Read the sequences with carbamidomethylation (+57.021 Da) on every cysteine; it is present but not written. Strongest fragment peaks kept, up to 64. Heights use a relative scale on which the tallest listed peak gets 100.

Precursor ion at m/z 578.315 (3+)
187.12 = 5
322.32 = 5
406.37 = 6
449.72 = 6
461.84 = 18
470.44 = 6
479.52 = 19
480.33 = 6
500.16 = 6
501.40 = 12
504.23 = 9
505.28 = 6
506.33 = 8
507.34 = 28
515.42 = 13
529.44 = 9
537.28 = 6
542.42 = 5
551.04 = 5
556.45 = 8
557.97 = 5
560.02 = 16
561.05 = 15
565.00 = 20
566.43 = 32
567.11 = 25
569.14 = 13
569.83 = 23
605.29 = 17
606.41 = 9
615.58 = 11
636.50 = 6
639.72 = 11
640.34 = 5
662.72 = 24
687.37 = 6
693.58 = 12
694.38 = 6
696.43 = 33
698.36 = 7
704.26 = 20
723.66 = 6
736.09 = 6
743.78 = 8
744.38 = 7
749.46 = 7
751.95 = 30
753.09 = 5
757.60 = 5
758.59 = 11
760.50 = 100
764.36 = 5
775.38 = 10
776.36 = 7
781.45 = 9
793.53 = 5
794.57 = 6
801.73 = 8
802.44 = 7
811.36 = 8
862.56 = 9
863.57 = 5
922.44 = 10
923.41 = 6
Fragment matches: 504.23 [y4] | 605.29 [y5 +T] | 704.26 [y6 +V] | 775.38 [y7 +A] | 922.44 [y8 +F] | 461.84 [y8++] | 802.44 [y14++] | 698.36 [b6] | 811.36 [b7 +I] | 406.37 [b7++] | 515.42 [b9++ +FA] | 565.00 [b10++ +V] | 615.58 [b11++ +T] | 687.37 [y6-NH3] | 506.33 [b9-H2O++] | 923.41 [y8 13C]
Proposed peptide: EKNVNIIFAVTNDQK
ID confidence: fairly high, 90%
Backbone bonds with an ion: 7 of 14 | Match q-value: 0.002

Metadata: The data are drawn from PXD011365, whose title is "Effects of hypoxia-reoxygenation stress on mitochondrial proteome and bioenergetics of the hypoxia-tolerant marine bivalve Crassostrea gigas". The sample was taken from Magallana gigas. Experimental condition: material: gill mitochondria; extract: phosphoprotein-enriched mitochondrial proteins. The sample was digested using trypsin. Low-resolution MS/MS; allow 0.5 m/z on fragment masses.